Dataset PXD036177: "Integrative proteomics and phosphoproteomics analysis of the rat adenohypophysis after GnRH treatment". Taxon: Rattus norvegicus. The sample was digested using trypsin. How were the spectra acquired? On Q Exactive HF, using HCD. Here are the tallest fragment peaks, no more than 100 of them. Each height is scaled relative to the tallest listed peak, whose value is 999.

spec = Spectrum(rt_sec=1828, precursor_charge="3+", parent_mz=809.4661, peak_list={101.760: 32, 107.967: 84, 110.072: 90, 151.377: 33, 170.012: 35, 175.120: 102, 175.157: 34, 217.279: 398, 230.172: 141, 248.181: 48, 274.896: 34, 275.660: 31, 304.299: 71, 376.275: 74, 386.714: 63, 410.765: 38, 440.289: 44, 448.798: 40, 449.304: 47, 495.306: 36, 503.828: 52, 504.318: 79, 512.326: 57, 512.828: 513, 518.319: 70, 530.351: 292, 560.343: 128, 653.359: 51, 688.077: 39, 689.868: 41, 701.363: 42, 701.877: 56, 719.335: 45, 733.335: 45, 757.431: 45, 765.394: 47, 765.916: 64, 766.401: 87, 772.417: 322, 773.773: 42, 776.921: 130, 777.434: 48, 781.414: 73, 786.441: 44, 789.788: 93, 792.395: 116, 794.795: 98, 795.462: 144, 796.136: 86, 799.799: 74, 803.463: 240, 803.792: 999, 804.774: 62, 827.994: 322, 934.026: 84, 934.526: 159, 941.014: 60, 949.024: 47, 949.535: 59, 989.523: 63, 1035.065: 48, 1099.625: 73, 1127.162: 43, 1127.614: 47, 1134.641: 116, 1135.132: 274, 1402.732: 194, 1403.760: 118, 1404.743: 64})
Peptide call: [TMT6plex]-SSRPDTLLSSEQPLRPGK[TMT6plex] [90%]
Mods: a TMT 6/10/11-plex tag on the N-terminus and a TMT 6/10/11-plex tag on K18; Molecular formula: C99[13C]8H182N28[15N]2O33; Theoretical neutral mass: 2425.3695 Da; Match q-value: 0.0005; Measured neutral mass: 2425.376 Da; Order not shown by the fragments: S1-R3, P4-D5, T6-L8, S9-E11, P13-R15, P16-G17
Fragment assignments: intact tag at 230.172, y1 at 376.275, b5²⁺ at 386.714, y6-NH3²⁺ at 440.289, y6²⁺ at 448.798, internal QPLR at 495.306, y7-NH3²⁺ at 504.318, y7²⁺ at 512.828, y3 at 530.351, b3 at 560.343, b11²⁺ at 701.877, b12²⁺ at 765.916, b5 at 772.417, parent-H2O³⁺ at 803.463, parent-NH3³⁺ at 803.792, y13²⁺ at 827.994, y15²⁺ at 934.026, y15²⁺ iso1 at 934.526, b15²⁺ at 949.024, b8 at 1099.625, b11 at 1402.732